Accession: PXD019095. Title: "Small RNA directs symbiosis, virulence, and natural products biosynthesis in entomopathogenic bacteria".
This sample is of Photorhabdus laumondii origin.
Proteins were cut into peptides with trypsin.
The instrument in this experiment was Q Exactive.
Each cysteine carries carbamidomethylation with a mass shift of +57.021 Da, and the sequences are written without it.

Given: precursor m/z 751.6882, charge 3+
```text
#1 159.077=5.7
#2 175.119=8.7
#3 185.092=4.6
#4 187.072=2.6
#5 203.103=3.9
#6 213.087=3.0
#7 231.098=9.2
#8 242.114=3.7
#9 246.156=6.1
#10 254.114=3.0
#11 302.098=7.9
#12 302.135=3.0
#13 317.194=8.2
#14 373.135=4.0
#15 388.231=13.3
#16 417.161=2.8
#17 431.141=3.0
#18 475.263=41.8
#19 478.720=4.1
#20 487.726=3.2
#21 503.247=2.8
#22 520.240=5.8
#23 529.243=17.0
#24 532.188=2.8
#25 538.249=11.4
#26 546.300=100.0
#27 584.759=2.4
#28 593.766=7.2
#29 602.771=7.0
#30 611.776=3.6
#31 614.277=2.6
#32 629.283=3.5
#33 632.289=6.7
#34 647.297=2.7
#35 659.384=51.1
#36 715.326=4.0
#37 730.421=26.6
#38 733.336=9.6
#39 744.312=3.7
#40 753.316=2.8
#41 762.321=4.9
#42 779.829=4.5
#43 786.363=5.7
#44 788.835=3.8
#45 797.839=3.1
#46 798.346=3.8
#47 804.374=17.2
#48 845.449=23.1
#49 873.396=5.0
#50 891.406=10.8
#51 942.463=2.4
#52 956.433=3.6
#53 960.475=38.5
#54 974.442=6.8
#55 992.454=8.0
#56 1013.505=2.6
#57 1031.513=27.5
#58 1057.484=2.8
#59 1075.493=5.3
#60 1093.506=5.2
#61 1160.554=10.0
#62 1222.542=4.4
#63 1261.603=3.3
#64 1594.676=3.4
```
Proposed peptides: {"GTTDKETASTTEADDAIASAAAR": "confident"}
Modifications: none
Formula: C89H149N27O41
Calculated mass: 2252.0404 Da
Error: +1.0 ppm
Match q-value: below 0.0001
Protein: Protein HflC (hflC, A0A6L9JP40)
Location: 158-180
Protein's organism: Photorhabdus laumondii
Identified fragments: {"159.077": "b2+", "175.119": "y1+", "185.092": "internal TT-H2O", "187.072": "internal AD", "203.103": "internal TT", "213.087": "internal ET-H2O", "231.098": "internal ET", "242.114": "b3-H2O+", "246.156": "y2+", "302.098": "internal ADD", "302.135": "internal ETA", "317.194": "y3+", "373.135": "internal ADDA", "388.231": "y4+", "417.161": "internal TEAD", "431.141": "internal EADD", "475.263": "y5+", "487.726": "b10-H2O++", "503.247": "b5+", "538.249": "b11-H2O++", "546.300": "y6+", "602.771": "b12-H2O++", "611.776": "b12++", "614.277": "b6-H2O+", "632.289": "b6+", "647.297": "b13++", "659.384": "y7+", "715.326": "b7-H2O+", "730.421": "y8+", "733.336": "b7+", "753.316": "b15-H2O++", "762.321": "b15++", "786.363": "b8-H2O+", "788.835": "b16-H2O++", "797.839": "b16++", "798.346": "b16++ M+1", "804.374": "b8+", "845.449": "y9+", "873.396": "b9-H2O+", "891.406": "b9+", "942.463": "y10-H2O+", "960.475": "y10+", "974.442": "b10-H2O+", "992.454": "b10+", "1013.505": "y11-H2O+", "1031.513": "y11+", "1075.493": "b11-H2O+", "1093.506": "b11+", "1160.554": "y12+", "1222.542": "b12+", "1261.603": "y13+", "1594.676": "b16+"}